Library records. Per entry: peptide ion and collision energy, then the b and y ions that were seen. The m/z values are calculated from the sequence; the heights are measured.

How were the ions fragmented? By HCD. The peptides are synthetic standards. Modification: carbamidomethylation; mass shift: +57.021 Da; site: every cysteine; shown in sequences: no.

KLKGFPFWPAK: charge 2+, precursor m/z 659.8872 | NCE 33
(147.113 29%) [y1] (218.150 16%) [y2] (242.186 17%) [b2] (315.203 100%) [y3] (370.281 6%) [b3] (427.303 3%) [b4] (501.282 17%) [y4] (502.789 4%) [b8^2+]
(539.298 24%) [y9^2+] (551.316 6%) [b9^2+] (574.371 15%) [b5] (586.834 2%) [b10^2+] (595.840 2%) [y10^2+] (648.350 4%) [y5] (671.424 2%) [b6] (745.403 43%) [y6]
(818.492 14%) [b7] (892.472 8%) [y7] (949.493 39%) [y8] (1004.572 44%) [b8] (1077.588 40%) [y9] (1101.624 2%) [b9] (1172.661 7%) [b10] (1190.672 16%) [y10]

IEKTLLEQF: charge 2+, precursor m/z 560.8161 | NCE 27
(166.086 100%) [y1] (243.134 25%) [b2] (294.145 22%) [y2] (371.229 3%) [b3] (414.247 6%) [b7^2+] (423.187 7%) [y3] (472.277 6%) [b4] (478.277 14%) [b8^2+]
(536.271 5%) [y4] (585.361 22%) [b5] (649.356 2%) [y5] (698.445 25%) [b6] (750.403 2%) [y6] (827.487 30%) [b7] (878.498 37%) [y7] (955.546 10%) [b8]
(1007.541 21%) [y8]

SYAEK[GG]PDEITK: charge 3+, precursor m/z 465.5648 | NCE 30
(147.113 10%) [y1] (248.160 15%) [y2] (251.103 25%) [b2] (322.140 6%) [b3] (351.687 11%) [y6^2+] (361.245 6%) [y3] (451.182 2%) [b4] (472.756 26%) [y7^2+]
(490.287 9%) [y4] (537.277 3%) [y8^2+] (572.796 16%) [y9^2+] (574.267 1%) [b9^2+] (605.314 11%) [y5] (654.328 2%) [y10^2+] (693.320 1%) [b5] (702.367 100%) [y6]
(944.505 9%) [y7] (1073.547 1%) [y8]

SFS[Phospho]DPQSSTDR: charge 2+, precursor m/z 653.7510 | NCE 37
(175.119 28%) [y1] (235.108 21%) [b2] (290.146 3%) [y2] (391.194 4%) [y3] (395.688 10%) [y7^2+] (478.226 11%) [y4] (565.258 29%) [y5] (693.316 17%) [y6]
(790.369 100%) [y7] (905.396 4%) [y8]

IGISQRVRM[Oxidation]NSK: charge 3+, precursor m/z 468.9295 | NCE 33
(147.113 3%) [y1] (171.113 5%) [b2] (529.300 14%) [b9^2+] (561.296 12%) [y9^2+] (617.838 14%) [y10^2+] (646.349 100%) [y11^2+]

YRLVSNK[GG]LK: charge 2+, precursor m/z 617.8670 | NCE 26
(147.113 64%) [y1] (260.197 20%) [y2] (320.172 17%) [b2] (488.272 29%) [b7^2+] (532.324 30%) [b4] (544.814 48%) [b8^2+] (619.356 12%) [b5] (703.410 28%) [y5]
(733.399 25%) [b6] (802.478 12%) [y6] (915.562 36%) [y7] (975.537 59%) [b7] (1088.621 100%) [b8]

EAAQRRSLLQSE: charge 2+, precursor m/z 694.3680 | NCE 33
(148.060 16%) [y1] (201.087 9%) [b2] (235.092 24%) [y2] (272.124 10%) [b3] (356.696 6%) [b6^2+] (363.151 6%) [y3] (400.212 3%) [b7^2+] (456.754 4%) [b8^2+]
(513.296 11%) [b9^2+] (556.284 4%) [b5] (577.325 12%) [b10^2+] (594.328 3%) [y10^2+] (620.841 18%) [b11^2+] (629.847 100%) [y11^2+] (676.351 9%) [y6] (712.385 4%) [b6]
(832.452 8%) [y7]

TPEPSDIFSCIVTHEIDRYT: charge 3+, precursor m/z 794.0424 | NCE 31
(120.066 2%) [y1] (199.108 56%) [b2] (283.129 2%) [y2] (328.150 42%) [b3] (425.203 1%) [b4] (439.230 15%) [y3] (467.225 11%) [y7^2+] (517.749 8%) [y8^2+]
(554.257 7%) [y4] (567.283 5%) [y9^2+] (623.825 2%) [y10^2+] (627.262 4%) [b6] (667.341 13%) [y5] (703.840 5%) [y11^2+] (740.346 6%) [b7] (747.356 18%) [y12^2+]
(796.384 19%) [y6] (820.891 35%) [y13^2+] (857.393 2%) [b15^2+] (877.433 13%) [y14^2+] (887.415 3%) [b8] (933.442 22%) [y7] (934.946 8%) [y15^2+] (974.447 2%) [b9]
(978.462 14%) [y16^2+] (1026.988 100%) [y17^2+] (1034.490 27%) [y8] (1091.510 11%) [y18^2+] (1133.559 16%) [y9] (1140.036 1%) [y19^2+] (1246.643 4%) [y10] (1406.673 4%) [y11]
(1493.705 6%) [y12] (1640.774 3%) [y13]

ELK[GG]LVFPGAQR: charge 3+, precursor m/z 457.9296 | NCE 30
(175.119 4%) [y1] (264.648 63%) [y5^2+] (303.178 1%) [y2] (338.182 4%) [y6^2+] (374.215 5%) [y3] (431.236 36%) [y4] (485.272 3%) [b3] (528.289 100%) [y5]
(598.356 3%) [b4] (675.357 11%) [y6] (697.424 8%) [b5] (774.426 2%) [y7] (844.493 2%) [b6]